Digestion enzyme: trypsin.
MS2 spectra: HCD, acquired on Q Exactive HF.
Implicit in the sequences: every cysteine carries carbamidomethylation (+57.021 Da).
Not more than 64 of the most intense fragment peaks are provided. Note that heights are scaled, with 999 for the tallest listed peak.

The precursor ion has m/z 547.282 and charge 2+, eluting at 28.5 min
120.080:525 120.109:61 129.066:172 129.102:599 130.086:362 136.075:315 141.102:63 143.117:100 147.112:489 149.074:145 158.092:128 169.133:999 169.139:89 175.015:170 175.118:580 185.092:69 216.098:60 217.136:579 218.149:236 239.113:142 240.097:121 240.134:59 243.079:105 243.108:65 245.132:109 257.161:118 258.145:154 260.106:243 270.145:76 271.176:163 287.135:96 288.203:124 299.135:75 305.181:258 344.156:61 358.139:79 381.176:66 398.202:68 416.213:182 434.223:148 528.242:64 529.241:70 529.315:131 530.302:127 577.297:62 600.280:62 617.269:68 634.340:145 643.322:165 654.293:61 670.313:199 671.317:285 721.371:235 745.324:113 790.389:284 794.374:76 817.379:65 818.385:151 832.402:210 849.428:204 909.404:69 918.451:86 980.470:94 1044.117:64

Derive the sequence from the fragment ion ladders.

Precursor (2+) at m/z 547.282: neutral mass 1092.549 Da.

The y series goes from the C-terminus, and its starting value is water plus a proton (19.018):
y1 147.112: +128.094 = K
y2 218.149: +71.037 = A
y3 305.181: +87.032 = S
y4 434.223: +129.042 = E
y6 634.340: +200.117 = a gap, perhaps L/I + S, or T + V
y7 721.371: +87.031 = S
y8 849.428: +128.057 = Q
y9 980.470: +131.042 = M
The whole peptide (MH+) lies 113.09 above the last y ion, matching L/I

Together the steps give LMQS{200.117}ESAK, with each open stretch written as its mass. Mass does not tell L from I, so L stands for either.

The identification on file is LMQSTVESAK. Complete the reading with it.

200.117: TV, 200.116 by calculation
Calculated mass 1092.549 Da; observed 1092.549 Da.

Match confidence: 99%
Ion assignments: 147.112 y1 +K; 218.149 y2 +A; 305.181 y3 +S; 434.223 y4 +E; 634.340 y6 +TV; 721.371 y7 +S; 849.428 y8 +Q; 980.470 y9 +M; 245.132 b2 +LM; 129.102 y1-H2O; 130.086 y1-NH3; 416.213 y4-H2O; 258.145 y5-H2O²⁺; 832.402 y8-NH3; 217.136 a2